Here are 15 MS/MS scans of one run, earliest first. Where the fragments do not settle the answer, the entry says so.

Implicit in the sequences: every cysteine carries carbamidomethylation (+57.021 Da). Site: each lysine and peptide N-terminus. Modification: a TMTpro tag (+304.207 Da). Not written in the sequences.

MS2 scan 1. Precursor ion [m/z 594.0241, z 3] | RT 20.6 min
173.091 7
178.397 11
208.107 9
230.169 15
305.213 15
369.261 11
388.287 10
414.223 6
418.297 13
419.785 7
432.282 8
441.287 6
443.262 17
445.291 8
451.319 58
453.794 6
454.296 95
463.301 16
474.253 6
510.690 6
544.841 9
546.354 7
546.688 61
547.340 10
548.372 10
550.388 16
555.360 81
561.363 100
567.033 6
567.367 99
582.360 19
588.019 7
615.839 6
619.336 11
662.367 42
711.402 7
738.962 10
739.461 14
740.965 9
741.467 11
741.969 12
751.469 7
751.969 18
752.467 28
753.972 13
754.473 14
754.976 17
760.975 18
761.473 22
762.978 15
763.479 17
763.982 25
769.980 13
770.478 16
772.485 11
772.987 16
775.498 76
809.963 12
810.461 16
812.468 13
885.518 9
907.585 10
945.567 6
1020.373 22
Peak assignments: {"y1": 451.319, "y2": 550.388, "y4": 775.498, "b1(2+)": 369.261, "b2(2+)": 419.785, "b5(2+)": 615.839, "y6-H3PO4": 945.567, "b3-H3PO4": 907.585, "b3-H3PO4(2+)": 454.296, "p-H3PO4(3+)": 561.363, "p-H2O(3+)": 588.019, "whole tag": 305.213}
Peptide: KTS[Phospho]PQVK
ID confidence: very strong
Explained intensity: 32%
Source protein: Uncharacterized protein NKAPD1 (NKAPD1, Q6ZUT1)
Protein positions: 135-141
Measured neutral mass: 1779.050 Da

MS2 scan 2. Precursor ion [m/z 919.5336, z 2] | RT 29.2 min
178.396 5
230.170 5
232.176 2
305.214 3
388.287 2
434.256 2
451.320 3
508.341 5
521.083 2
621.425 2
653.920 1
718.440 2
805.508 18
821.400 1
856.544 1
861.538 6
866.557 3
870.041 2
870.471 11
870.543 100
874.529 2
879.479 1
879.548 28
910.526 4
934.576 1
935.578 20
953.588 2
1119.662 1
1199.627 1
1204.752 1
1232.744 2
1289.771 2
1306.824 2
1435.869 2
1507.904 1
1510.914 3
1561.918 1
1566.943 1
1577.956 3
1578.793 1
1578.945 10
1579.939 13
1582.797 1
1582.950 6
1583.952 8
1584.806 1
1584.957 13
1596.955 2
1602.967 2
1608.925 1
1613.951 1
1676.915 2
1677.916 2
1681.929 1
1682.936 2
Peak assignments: {"y1": 451.320, "y2": 508.341, "y3": 621.425, "y5": 805.508, "b1": 434.256, "b2": 866.557, "y6-H3PO4": 874.529, "y7-H3PO4": 1306.824, "y7-H3PO4(2+)": 653.920, "b3-H3PO4": 935.578, "b5-H3PO4": 1119.662, "b5-H2O": 1199.627, "b6-H3PO4": 1232.744, "b7-H3PO4": 1289.771, "p-H3PO4(2+)": 870.543, "p-H2O(2+)": 910.526, "whole tag": 305.214}
Peptide: EKS[Phospho]PSLGK
ID confidence: very strong
Explained intensity: 54%
Source protein: Ribosomal L1 domain-containing protein 1 (RSL1D1, O76021)
Protein positions: 441-448
Measured neutral mass: 1837.053 Da

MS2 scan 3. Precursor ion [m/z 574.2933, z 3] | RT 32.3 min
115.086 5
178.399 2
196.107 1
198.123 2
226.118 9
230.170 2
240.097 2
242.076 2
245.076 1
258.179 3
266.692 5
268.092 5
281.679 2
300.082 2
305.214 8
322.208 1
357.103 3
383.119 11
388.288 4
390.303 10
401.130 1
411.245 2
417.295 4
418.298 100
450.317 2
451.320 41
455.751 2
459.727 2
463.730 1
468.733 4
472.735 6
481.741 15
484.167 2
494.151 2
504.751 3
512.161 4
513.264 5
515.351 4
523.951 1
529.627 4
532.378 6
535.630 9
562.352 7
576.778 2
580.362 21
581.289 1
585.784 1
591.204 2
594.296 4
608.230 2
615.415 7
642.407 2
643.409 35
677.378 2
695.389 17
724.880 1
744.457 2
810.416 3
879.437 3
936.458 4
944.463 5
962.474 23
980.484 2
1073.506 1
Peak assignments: {"y1": 451.320, "y2": 580.362, "y3": 695.389, "y4": 810.416, "b1": 418.298, "b2": 515.351, "b3": 643.409, "b4": 744.457, "y2-H2O": 562.352, "y2-H2O(2+)": 281.679, "y3-H2O": 677.378, "y5-H3PO4": 879.437, "y6-H3PO4": 980.484, "a1": 390.303, "a3": 615.415, "PQ-CO internal": 198.123, "PQ internal": 226.118, "DE internal": 245.076, "whole tag": 305.214}
Peptide: LPQTS[Phospho]DDEK
ID confidence: very strong
Explained intensity: 62%
Source protein: SRA stem-loop-interacting RNA-binding protein, mitochondrial (SLIRP, Q9GZT3)
Protein positions: 98-106
Measured neutral mass: 1719.858 Da

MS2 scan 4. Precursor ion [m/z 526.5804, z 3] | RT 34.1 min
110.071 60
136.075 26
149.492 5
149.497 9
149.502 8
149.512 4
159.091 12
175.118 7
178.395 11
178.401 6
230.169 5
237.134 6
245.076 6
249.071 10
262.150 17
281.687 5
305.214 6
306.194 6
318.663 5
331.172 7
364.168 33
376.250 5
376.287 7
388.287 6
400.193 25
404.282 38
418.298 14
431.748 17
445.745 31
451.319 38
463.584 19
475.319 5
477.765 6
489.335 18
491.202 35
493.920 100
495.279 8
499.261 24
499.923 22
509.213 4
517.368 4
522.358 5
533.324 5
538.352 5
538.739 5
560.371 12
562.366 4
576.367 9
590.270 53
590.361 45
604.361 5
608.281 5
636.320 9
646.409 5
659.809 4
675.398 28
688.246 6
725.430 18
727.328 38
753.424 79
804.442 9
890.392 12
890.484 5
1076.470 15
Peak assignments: {"y1": 175.118, "y2": 262.150, "y5": 688.246, "b1": 404.282, "b2": 590.361, "b3": 753.424, "b4": 890.484, "b4(2+)": 445.745, "b5(2+)": 495.279, "y3-H3PO4": 331.172, "y4-H3PO4": 491.202, "y5-H3PO4": 590.270, "y6-H3PO4": 727.328, "y6-H3PO4(2+)": 364.168, "y7-H3PO4": 890.392, "y8-H3PO4": 1076.470, "y8-H3PO4(2+)": 538.739, "a1": 376.287, "a2": 562.366, "a3": 725.430, "p-H3PO4(3+)": 493.920, "HV internal": 237.134, "imm H": 110.071, "imm Y": 136.075, "imm W": 159.091, "whole tag": 305.214}
Peptide: VWYHVCS[Phospho]SR
ID confidence: strong
Explained intensity: 64%
Source protein: ATP-dependent RNA helicase DDX1 (DDX1, Q92499)
Protein positions: 626-634
Measured neutral mass: 1576.719 Da

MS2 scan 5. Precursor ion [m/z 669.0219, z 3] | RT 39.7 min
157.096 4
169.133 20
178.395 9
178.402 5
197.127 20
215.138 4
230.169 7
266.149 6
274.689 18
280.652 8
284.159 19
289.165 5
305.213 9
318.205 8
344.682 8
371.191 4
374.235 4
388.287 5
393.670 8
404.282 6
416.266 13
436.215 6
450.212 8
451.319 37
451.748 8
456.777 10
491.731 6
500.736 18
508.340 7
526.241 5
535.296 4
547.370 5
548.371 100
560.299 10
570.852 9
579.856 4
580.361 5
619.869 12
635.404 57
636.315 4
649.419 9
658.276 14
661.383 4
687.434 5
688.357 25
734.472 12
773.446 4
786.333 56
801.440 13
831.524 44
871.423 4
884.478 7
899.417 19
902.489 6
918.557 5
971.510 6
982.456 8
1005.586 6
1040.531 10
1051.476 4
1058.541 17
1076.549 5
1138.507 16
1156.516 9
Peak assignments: {"y1": 451.319, "y2": 548.371, "y2(2+)": 274.689, "y3": 635.404, "y3(2+)": 318.205, "y4": 734.472, "y5": 831.524, "y5(2+)": 416.266, "y6": 918.557, "y7": 1005.586, "b3": 658.276, "b4": 786.333, "b5": 899.417, "b3-H3PO4": 560.299, "b4-H3PO4": 688.357, "b5-H3PO4": 801.440, "b6-H3PO4": 902.489, "b6-H2O": 982.456, "b8-H3PO4": 1076.549, "b8-H2O": 1156.516, "a5": 871.423, "PV-CO internal": 169.133, "PV internal": 197.127, "IT internal": 215.138, "SPV-H2O internal": 266.149, "SPV internal": 284.159, "EQI internal": 371.191, "whole tag": 305.213}
Peptide: S[Phospho]GEQITSSPVSPK
ID confidence: very strong
Explained intensity: 68%
Source protein: Inositol hexakisphosphate and diphosphoinositol-pentakisphosphate kinase 2 (PPIP5K2, O43314)
Protein positions: 1006-1018
Measured neutral mass: 2004.044 Da

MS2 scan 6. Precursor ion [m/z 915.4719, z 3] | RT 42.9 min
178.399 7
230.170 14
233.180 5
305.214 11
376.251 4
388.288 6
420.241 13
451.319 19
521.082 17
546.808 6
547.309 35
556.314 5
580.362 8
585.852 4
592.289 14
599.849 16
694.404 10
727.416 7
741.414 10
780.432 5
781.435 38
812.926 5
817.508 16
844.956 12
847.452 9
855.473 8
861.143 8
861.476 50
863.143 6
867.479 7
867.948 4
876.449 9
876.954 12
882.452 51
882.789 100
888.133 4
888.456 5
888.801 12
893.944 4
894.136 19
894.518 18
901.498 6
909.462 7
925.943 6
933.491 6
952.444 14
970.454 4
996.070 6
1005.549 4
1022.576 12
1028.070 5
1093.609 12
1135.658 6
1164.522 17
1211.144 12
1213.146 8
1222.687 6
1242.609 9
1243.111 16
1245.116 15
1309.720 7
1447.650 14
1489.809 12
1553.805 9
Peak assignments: {"y1": 451.319, "y2": 580.362, "y3": 694.404, "y4": 781.435, "y5": 894.518, "y6": 1022.576, "y7": 1135.658, "y8": 1222.687, "y9": 1309.720, "y11": 1553.805, "b1": 420.241, "b3": 592.289, "b11(2+)": 925.943, "y6-NH3": 1005.549, "y11-CH4SO": 1489.809, "y13-H3PO4(2+)": 1028.070, "b5-H3PO4": 1093.609, "b5-H3PO4(2+)": 547.309, "b10-H3PO4(2+)": 812.926, "b11-H3PO4(2+)": 876.954, "b12-H3PO4(2+)": 933.491, "p-CH4SO(3+)": 894.136, "p-H2O(3+)": 909.462, "whole tag": 305.214}
Peptide: DGDKS[Phospho]PM[Oxidation]SSLQISNEK
ID confidence: very strong
Explained intensity: 35%
Source protein: Death domain-associated protein 6 (DAXX, Q9UER7)
Protein positions: 491-506
Measured neutral mass: 2743.394 Da

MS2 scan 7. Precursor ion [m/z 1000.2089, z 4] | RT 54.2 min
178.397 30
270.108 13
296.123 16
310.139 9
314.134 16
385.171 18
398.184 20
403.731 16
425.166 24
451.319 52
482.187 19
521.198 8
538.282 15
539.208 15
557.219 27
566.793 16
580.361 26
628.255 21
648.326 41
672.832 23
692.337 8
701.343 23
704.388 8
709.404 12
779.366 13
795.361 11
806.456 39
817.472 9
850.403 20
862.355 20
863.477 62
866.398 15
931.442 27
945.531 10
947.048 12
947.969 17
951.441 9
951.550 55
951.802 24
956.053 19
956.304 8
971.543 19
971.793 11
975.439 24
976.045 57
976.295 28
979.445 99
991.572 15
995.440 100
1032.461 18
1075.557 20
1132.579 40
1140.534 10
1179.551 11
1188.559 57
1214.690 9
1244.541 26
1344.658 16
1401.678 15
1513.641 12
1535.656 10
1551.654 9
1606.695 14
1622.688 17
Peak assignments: {"y1": 451.319, "y2": 580.361, "y3": 709.404, "y4": 806.456, "y4(2+)": 403.731, "y5": 863.477, "y7": 1075.557, "y7(2+)": 538.282, "y8": 1132.579, "y8(2+)": 566.793, "y10": 1344.658, "y10(2+)": 672.832, "y11": 1401.678, "y11(2+)": 701.343, "y16(2+)": 947.969, "y21(2+)": 1188.559, "b5": 648.326, "b6": 795.361, "b7": 866.398, "b8": 995.440, "b14": 1551.654, "b15": 1622.688, "y11-H2O(2+)": 692.337, "y21-H2O(2+)": 1179.551, "b8-CH4SO": 931.442, "DGP internal": 270.108, "EPS-H2O internal": 296.123, "PPD internal": 310.139, "EPS internal": 314.134, "AEPS internal": 385.171, "PPDD internal": 425.166, "PPDDG internal": 482.187, "PDGPDG internal": 539.208, "PSEAGD internal": 557.219}
Peptide: GGGGDM[Oxidation]AEPSEAGDAPPDDGPPGELGPDGPDGPEEK
ID confidence: strong
Explained intensity: 57%
Source protein: U1 small nuclear ribonucleoprotein 70 kDa (SNRNP70, P08621)
Protein positions: 311-346
Measured neutral mass: 3996.806 Da

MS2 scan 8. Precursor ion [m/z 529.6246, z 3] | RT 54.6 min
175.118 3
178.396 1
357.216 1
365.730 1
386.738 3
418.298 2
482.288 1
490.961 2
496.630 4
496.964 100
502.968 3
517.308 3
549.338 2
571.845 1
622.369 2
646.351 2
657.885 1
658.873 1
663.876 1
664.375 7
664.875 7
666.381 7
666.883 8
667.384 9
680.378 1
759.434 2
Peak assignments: {"y1": 175.118, "y5": 517.308, "y6": 646.351, "y7": 759.434, "b4-H3PO4(2+)": 365.730, "b8-H3PO4(2+)": 571.845, "b9-H3PO4(2+)": 622.369, "b10-H3PO4(2+)": 657.885, "p-H3PO4(3+)": 496.964}
Peptide: S[Phospho]LSRLEAVTAR
ID confidence: weak
Alternative assignments: SLS[Phospho]RLEAVTAR (weak)
Localization is not certain.
Source protein: Oxysterol-binding protein-related protein 1 (OSBPL1A, Q9BXW6)
Protein positions: 488-498
Measured neutral mass: 1585.852 Da

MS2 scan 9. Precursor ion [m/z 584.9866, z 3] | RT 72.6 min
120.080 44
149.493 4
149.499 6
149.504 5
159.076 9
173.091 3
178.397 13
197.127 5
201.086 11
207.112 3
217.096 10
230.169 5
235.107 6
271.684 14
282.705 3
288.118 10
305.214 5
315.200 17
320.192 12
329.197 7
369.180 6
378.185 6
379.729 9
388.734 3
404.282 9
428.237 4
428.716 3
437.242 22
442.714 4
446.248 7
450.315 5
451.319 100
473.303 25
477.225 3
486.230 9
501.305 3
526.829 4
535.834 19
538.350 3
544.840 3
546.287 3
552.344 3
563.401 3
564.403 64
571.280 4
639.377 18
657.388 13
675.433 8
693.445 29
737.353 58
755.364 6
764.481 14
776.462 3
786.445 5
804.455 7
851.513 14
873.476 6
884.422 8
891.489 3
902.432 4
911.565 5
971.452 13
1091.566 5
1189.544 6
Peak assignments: {"y1": 451.319, "y2": 564.403, "y2(2+)": 282.705, "y3": 693.445, "y4": 764.481, "y5": 851.513, "b1": 404.282, "b2": 571.280, "b4": 755.364, "b5": 902.432, "b8": 1189.544, "y3-H2O": 675.433, "b2-H3PO4": 473.303, "b4-H3PO4": 657.388, "b4-H2O": 737.353, "b5-H3PO4": 804.455, "b5-H2O": 884.422, "b6-H3PO4": 891.489, "b6-H2O": 971.452, "b8-H3PO4": 1091.566, "SA internal": 159.076, "AE-CO internal": 173.091, "AE internal": 201.086, "SF-CO internal": 207.112, "SF-H2O internal": 217.096, "SF internal": 235.107, "SAE internal": 288.118, "imm F": 120.080, "whole tag": 305.214}
Peptide: VS[Phospho]PSFSAELK
ID confidence: very strong
Explained intensity: 66%
Source protein: Origin recognition complex subunit 2 (ORC2, Q13416)
Protein positions: 279-288
Measured neutral mass: 1751.938 Da

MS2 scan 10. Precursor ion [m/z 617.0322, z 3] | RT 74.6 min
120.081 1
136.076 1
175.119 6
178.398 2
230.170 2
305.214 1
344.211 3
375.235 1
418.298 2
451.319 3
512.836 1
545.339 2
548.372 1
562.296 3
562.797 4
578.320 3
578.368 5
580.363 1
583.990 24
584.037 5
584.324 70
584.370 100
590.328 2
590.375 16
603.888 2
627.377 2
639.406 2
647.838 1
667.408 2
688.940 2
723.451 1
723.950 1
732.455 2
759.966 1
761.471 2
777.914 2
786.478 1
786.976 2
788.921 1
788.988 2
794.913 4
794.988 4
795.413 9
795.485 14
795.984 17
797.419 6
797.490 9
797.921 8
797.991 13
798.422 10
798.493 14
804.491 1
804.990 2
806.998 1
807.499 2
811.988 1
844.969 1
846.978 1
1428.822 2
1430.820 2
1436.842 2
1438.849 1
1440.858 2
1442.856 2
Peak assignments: {"y1": 175.119, "y3": 375.235, "y5": 545.339, "b1": 418.298, "b4(2+)": 512.836, "y10-H3PO4(2+)": 667.408, "b6-H3PO4(2+)": 603.888, "b7-H3PO4(2+)": 639.406, "b8-H3PO4(2+)": 688.940, "b9-H3PO4(2+)": 732.455, "p-H3PO4(3+)": 584.370, "whole tag": 305.214}
Peptide: LSSKLS[Phospho]AVSLR
ID confidence: strong
Explained intensity: 30%
Source protein: Sorting nexin-17 (SNX17, Q15036)
Protein positions: 432-442
Measured neutral mass: 1848.075 Da

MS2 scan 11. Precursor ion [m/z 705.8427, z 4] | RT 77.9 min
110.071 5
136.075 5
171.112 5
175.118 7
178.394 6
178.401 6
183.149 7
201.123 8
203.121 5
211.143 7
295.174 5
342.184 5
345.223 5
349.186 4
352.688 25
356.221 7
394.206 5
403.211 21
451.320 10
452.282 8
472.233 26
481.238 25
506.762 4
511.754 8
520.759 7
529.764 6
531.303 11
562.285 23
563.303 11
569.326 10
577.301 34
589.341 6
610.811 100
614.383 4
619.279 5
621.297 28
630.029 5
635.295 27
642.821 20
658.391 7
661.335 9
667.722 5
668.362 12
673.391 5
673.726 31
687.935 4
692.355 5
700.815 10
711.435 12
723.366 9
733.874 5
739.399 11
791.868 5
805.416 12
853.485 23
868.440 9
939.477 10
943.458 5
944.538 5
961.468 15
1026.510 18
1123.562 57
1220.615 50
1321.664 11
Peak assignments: {"y1": 175.118, "y3": 345.223, "y4": 531.303, "y5": 668.362, "y6": 739.399, "y7": 868.440, "y8": 939.477, "y9": 1026.510, "y10": 1123.562, "y10(2+)": 562.285, "y11": 1220.615, "y11(2+)": 610.811, "y12": 1321.664, "y12(2+)": 661.335, "b1": 452.282, "b2": 589.341, "b2(2+)": 295.174, "b3(2+)": 352.688, "b4": 805.416, "b4(2+)": 403.211, "b8(2+)": 635.295, "b9(2+)": 700.815, "b4-H2O(2+)": 394.206, "b6-H3PO4": 961.468, "b6-H3PO4(2+)": 481.238, "b7-H3PO4(2+)": 529.764, "b11-H2O(2+)": 791.868, "AV internal": 171.112, "PL-CO internal": 183.149, "VT internal": 201.123, "PL internal": 211.143, "PLM internal": 342.184, "imm H": 110.071}
Peptide: FHDTSS[Phospho]PLMVTPPSAEAHWAVR
ID confidence: moderate
Alternative assignments: FHDTS[Phospho]SPLMVTPPSAEAHWAVR (very weak)
Localization is not certain.
Source protein: Epidermal growth factor receptor substrate 15-like 1 (EPS15L1, Q9UBC2)
Protein positions: 103-124
Measured neutral mass: 2819.342 Da

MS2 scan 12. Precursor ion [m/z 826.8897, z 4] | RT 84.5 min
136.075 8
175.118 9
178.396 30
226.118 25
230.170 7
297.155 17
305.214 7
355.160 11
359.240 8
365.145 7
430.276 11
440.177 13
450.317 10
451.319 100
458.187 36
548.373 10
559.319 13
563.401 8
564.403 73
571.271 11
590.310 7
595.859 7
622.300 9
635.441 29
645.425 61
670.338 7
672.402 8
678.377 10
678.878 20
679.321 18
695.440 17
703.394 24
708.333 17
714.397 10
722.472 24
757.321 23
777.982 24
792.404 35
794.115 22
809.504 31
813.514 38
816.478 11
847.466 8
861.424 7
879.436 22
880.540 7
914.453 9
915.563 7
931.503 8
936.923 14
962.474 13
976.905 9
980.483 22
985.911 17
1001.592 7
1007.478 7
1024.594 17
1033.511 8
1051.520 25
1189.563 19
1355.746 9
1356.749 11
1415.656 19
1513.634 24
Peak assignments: {"y1": 451.319, "y2": 564.403, "y3": 635.441, "y4": 722.472, "y5": 809.504, "y6": 880.540, "y8": 1024.594, "y15(2+)": 847.466, "b3": 622.300, "b4": 679.321, "b5": 792.404, "b6": 879.436, "b7": 980.483, "b8": 1051.520, "b6-H2O": 861.424, "b7-H2O": 962.474, "b8-H2O": 1033.511, "b12-H3PO4": 1513.634, "PGTSD internal": 458.187, "PGTSDL internal": 571.271, "whole tag": 305.214}
Peptide: SDDGLSTAS[Phospho]S[Phospho]PEPGTSDLVGSASSALK
ID confidence: very strong
Explained intensity: 45%
Source protein: BCL11 transcription factor A (BCL11A, Q9H165)
Protein positions: 438-464
Measured neutral mass: 3303.530 Da

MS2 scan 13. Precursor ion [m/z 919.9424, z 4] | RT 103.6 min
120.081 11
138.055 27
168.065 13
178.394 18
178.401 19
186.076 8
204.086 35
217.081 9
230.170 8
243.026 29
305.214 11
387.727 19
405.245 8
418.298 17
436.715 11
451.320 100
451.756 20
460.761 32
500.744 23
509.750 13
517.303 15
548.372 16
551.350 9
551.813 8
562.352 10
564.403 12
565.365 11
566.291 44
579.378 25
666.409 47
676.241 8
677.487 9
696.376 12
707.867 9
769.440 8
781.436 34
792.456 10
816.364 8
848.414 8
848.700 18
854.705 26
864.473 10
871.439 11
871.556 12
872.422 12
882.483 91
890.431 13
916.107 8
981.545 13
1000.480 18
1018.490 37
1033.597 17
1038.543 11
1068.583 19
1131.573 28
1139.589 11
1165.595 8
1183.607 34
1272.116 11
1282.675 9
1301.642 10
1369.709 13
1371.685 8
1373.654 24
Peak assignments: {"y1": 451.320, "y2": 579.378, "y3": 666.409, "y4": 781.436, "y5": 882.483, "y6": 981.545, "y7": 1068.583, "y8": 1183.607, "y9": 1282.675, "y10": 1369.709, "b1": 418.298, "b2": 565.365, "b5": 890.431, "b6": 1018.490, "b7": 1131.573, "y2-NH3": 562.352, "y5-H2O": 864.473, "y8-H2O": 1165.595, "y13-H2O(2+)": 848.414, "b5-H3PO4": 792.456, "b5-H2O": 872.422, "b6-H2O": 1000.480, "b7-H3PO4": 1033.597, "b9-H2O": 1301.642, "ES internal": 217.081, "imm F": 120.081, "whole tag": 305.214}
Peptide: LFS[Phospho]GTQISTIAESEDSQESVDSVTDSQK
ID confidence: very strong
Explained intensity: 52%
Measured neutral mass: 3675.740 Da

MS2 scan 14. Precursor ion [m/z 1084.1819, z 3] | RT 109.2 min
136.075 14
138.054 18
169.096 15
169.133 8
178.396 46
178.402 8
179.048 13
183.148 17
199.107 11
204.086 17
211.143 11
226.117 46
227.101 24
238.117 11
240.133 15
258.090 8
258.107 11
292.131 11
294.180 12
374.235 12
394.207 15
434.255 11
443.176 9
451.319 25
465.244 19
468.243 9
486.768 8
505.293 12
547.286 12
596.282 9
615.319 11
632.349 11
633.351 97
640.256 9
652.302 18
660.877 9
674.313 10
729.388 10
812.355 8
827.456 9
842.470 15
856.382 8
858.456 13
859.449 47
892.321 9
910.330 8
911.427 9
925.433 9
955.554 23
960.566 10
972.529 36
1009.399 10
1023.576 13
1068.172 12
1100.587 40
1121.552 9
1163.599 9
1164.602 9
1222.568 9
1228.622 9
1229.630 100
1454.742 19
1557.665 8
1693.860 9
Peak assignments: {"y13": 1222.568, "y16": 1557.665, "b1": 434.255, "b2": 505.293, "b3": 633.351, "b5": 859.449, "b6": 972.529, "b7": 1100.587, "b8": 1229.630, "b10": 1454.742, "b13": 1693.860, "APG internal": 226.117, "PAA internal": 240.133, "PQPA internal": 394.207, "PQPAA internal": 465.244, "QPEL internal": 468.243}
Peptide: EAQPELQEPQPAAPGT[Phospho]PGGFSEVMGSALA
ID confidence: moderate
Alternative assignments: EAQPELQEPQPAAPGTPGGFS[Phospho]EVMGSALA (very weak); EAQPELQEPQPAAPGTPGGFSEVMGS[Phospho]ALA (very weak)
Localization is not certain.
Source protein: tRNA-dihydrouridine(16/17) synthase [NAD(P)(+)]-like (DUS1L, Q6P1R4)
Protein positions: 445-473
Measured neutral mass: 3249.524 Da

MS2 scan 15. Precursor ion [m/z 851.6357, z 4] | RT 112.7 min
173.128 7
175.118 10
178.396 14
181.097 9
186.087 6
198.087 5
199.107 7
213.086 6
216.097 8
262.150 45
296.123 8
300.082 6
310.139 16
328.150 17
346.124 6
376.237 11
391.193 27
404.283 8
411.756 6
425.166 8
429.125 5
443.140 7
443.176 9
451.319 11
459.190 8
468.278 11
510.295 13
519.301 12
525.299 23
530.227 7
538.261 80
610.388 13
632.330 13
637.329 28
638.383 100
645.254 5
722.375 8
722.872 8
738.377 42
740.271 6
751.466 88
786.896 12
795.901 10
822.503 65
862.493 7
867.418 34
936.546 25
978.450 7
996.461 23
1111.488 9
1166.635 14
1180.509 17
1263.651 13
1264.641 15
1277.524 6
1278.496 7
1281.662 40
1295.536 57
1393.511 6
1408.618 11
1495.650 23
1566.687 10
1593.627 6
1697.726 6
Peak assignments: {"y1": 175.118, "y2": 262.150, "y3": 391.193, "y4": 538.261, "y5": 637.329, "y6": 738.377, "y7": 867.418, "y8": 996.461, "y9": 1111.488, "y10": 1278.496, "y11": 1393.511, "y13": 1593.627, "b1": 468.278, "b2": 525.299, "b3": 638.383, "b4": 751.466, "b5": 822.503, "b6": 936.546, "b8": 1166.635, "b9": 1281.662, "y8-H2O": 978.450, "y10-H3PO4": 1180.509, "y11-H3PO4": 1295.536, "y12-H3PO4": 1408.618, "y13-H3PO4": 1495.650, "y14-H3PO4": 1566.687, "y15-H3PO4": 1697.726, "b9-H2O": 1263.651, "b9-NH3": 1264.641, "a3": 610.388, "PT-H2O internal": 181.097, "AN internal": 186.087, "NT-H2O internal": 198.087, "PT internal": 199.107, "DP internal": 213.086, "NT internal": 216.097, "PTE-H2O internal": 310.139, "PTE internal": 328.150, "TED internal": 346.124, "TEDP internal": 443.176, "PTEM internal": 459.190, "PTEMA internal": 530.227}
Peptide: YGLLANTEDPTEMASLDS[Phospho]DEETVFESR
ID confidence: very strong
Explained intensity: 84%
Source protein: Protein FAM174C (FAM174C, Q9BVV8)
Protein positions: 103-129
Measured neutral mass: 3402.514 Da

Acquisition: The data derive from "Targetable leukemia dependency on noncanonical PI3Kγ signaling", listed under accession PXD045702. Organism: Homo sapiens. Conditions of this sample: extract: phosphopeptide enrichment (Fe-NTA). Proteins were digested with trypsin. Spectra were acquired by HCD fragmentation; the instrument was Orbitrap Fusion Lumos.